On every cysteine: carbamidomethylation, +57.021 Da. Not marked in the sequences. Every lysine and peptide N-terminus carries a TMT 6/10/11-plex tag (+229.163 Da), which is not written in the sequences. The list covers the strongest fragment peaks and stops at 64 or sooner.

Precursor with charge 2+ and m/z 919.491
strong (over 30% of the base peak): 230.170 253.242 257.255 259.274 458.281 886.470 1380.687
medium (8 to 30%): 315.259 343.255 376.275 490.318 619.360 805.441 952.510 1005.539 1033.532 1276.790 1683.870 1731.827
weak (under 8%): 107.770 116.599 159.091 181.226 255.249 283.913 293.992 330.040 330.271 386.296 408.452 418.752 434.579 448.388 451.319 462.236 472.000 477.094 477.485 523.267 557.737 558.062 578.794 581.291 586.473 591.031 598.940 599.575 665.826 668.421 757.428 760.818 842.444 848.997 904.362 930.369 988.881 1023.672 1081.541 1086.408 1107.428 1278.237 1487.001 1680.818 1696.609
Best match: LDPTTEFWENK
Match confidence: 99%
Modifications: only the fixed ones; Bonds covered: 8 of 10; Measured neutral mass: 1836.967 Da; Order not shown by the fragments: P3-T5
Peak identities: 376.28 (y1+) | 490.32 (y2+) | 619.36 (y3+) | 805.44 (y4+) | 952.51 (y5+) | 1081.54 (y6+) | 1380.69 (y9+) | 343.26 (b1+) | 458.28 (b2+) | 757.43 (b5+) | 886.47 (b6+) | 1033.53 (b7+) | 315.26 (a1+) | 1005.54 (a7+) | 159.09 (imm(W)) | 230.17 (whole tag)

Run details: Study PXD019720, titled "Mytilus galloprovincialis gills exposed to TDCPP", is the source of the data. The specimen is from Mytilus galloprovincialis. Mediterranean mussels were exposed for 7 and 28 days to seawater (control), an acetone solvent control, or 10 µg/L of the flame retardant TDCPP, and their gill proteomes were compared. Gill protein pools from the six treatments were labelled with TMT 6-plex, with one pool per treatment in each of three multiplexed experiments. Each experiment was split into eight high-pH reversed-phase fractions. Conditions of this sample: run type: fraction series; material: gills; mixed conditions: control, solvent control (acetone) and TDCPP 10 µg/L at 7 and 28 days; extract: high pH reversed-phase peptide fraction; fraction: fraction 4. Proteins were subjected to digestion with trypsin. Spectra were acquired on LTQ Orbitrap Elite.